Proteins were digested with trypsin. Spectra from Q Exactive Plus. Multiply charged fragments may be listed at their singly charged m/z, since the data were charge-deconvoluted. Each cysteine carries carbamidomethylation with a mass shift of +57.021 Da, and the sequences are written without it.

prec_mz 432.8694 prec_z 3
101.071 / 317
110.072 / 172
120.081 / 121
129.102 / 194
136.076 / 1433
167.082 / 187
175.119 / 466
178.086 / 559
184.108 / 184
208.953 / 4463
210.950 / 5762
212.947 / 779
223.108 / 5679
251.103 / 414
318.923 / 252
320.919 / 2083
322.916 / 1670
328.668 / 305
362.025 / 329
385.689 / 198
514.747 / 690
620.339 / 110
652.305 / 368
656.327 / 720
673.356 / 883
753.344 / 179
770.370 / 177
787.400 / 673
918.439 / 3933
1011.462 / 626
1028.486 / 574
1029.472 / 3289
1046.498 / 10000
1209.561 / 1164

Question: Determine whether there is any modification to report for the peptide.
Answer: No, none to report.

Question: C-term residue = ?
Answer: That is arginine (R).

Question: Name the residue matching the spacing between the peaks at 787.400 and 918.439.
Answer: For a gap of 131.039, the match is methionine (M), with residue mass 131.040.

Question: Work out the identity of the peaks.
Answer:
m/z 101.071: Imm-Q
m/z 136.076: Imm-Y
m/z 175.119: y1+
m/z 223.108: a2+
m/z 251.103: b2+
m/z 328.668: y5-NH3++
m/z 385.689: y6-NH3++
m/z 656.327: y5-NH3+
m/z 673.356: y5+
m/z 770.370: y6-NH3+
m/z 787.400: y6+
m/z 918.439: y7+
m/z 1029.472: y8-NH3+
m/z 1046.498: y8+
m/z 1209.561: y9+

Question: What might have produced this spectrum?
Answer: SYQMNPMNRR - 99%

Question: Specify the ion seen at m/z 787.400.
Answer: The ion observed at m/z 787.400 is y6+. It represents the last 6 residues (NPMNRR), charge 1+.

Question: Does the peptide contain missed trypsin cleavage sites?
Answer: Missed cleavage count: 1; located after R9.

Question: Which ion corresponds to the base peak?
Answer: The ion y8+ gives the peak at m/z 1046.498; it corresponds to the last 8 residues (QMNPMNRR), charge 1+.